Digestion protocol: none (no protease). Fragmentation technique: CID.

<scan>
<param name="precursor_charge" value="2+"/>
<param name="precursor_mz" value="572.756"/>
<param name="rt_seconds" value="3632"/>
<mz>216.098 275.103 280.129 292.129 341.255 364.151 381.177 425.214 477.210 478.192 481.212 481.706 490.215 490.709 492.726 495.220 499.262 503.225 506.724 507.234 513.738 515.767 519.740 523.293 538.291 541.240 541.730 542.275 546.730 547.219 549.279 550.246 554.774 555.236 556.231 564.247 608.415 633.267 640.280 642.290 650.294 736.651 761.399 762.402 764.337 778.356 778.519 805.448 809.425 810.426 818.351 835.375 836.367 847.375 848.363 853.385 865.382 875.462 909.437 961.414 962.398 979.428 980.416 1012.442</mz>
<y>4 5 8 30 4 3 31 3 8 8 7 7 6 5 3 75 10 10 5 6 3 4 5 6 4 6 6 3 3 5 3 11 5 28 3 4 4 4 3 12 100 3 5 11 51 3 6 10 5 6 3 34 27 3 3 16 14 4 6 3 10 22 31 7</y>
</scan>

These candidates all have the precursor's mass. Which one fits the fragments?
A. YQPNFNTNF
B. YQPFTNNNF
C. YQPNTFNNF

Choose A, YQPNFNTNF.

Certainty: 0.99
Ion assignments:
| m/z | ion |
|---|---|
| 650.294 | b5 |
| 495.220 | y4 |
| 764.337 | b6 |
| 835.375 | y7-H2O |
| 381.177 | y3 |
| 292.129 | b2 |
| 979.428 | b8 |
| 853.385 | y7 |
| 865.382 | b7 |
| 642.290 | y5 |
| 503.225 | b4 |
| 962.398 | b8-NH3 |
| 280.129 | y2 |
| 478.192 | y4-NH3 |
| 477.210 | y4-H2O |
| 275.103 | b2-NH3 |
| 216.098 | internal NT |
| 633.267 | b5-NH3 |
| 564.247 | precursor-NH3++ |
| 364.151 | y3-NH3 |
| 847.375 | b7-H2O |
| 848.363 | b7-NH3 |
| 961.414 | b8-H2O |